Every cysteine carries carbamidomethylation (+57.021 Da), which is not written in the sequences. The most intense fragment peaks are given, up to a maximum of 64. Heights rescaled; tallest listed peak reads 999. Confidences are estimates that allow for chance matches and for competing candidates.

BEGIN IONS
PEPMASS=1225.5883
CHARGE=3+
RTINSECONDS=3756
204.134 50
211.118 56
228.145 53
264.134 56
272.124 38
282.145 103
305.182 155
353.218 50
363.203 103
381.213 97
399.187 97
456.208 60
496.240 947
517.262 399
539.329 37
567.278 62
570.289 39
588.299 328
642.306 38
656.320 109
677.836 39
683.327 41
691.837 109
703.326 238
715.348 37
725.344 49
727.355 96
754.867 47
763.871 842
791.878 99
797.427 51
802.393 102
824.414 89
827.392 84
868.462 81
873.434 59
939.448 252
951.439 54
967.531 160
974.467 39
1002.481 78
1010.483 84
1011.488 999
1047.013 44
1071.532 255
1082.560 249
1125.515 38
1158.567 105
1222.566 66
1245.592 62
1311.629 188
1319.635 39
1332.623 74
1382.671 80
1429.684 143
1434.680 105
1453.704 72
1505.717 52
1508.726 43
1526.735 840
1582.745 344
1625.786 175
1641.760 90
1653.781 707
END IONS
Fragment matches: 204.134 is y2+, 305.182 is y3+, 517.262 is y5+, 588.299 is y6+, 703.326 is y7+, 802.393 is y8+, 873.434 is y9+, 1071.532 is y11+, 1158.567 is y12+, 1245.592 is y13+, 1332.623 is y14+, 1429.684 is y15+, 715.348 is y15++, 1526.735 is y16+, 763.871 is y16++, 1641.760 is y17+, 1011.488 is y21++, 1047.013 is y22++, 228.145 is b2+, 539.329 is b5+, 797.427 is b8+, 868.462 is b9+, 967.531 is b10+, 1082.560 is b11+, 1311.629 is b13+, 656.320 is b13++, 1382.671 is b14+, 691.837 is b14++, 1453.704 is b15+, 727.355 is b15++, 1582.745 is b16+, 791.878 is b16++, 1653.781 is b17+, 827.392 is b17++, 570.289 is y6-H2O+, 1508.726 is y16-H2O+, 754.867 is y16-H2O++, 1002.481 is y21-H2O++, 211.118 is b2-NH3+, 683.327 is b14-NH3++, 1625.786 is a17+, 264.134 is int PPS-H2O, 272.124 is int AAE, 282.145 is int PPS, 381.213 is int PPSV, 399.187 is int PSVD, 456.208 is int PPSSS, 496.240 is int PPSVD
Matches:
1. ARPTIGSNAVDNDAAEAPPSVDPPSSSPTAVDAPDTGK - 0.99
Formula: C153H244N44O61
Calculated mass: 3673.7344 Da
Error: +2.4 ppm
Explained intensity: 89%
Bond coverage: 25 of 37
Species: Pisum sativum
Order not fixed by the main ion series: A1-R2, P3-I5, G6-N8, N12-D13, P18-V21, P28-T29, P34-D35, G37-K38

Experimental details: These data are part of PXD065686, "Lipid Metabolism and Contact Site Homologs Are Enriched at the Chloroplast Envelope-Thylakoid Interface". Sample: Lathyrus oleraceus. Experimental condition: material: chloroplast membrane fraction; extract: sucrose gradient membrane fraction, in-gel tryptic digest. Digestion: trypsin. What were the spectra measured on? Orbitrap Eclipse.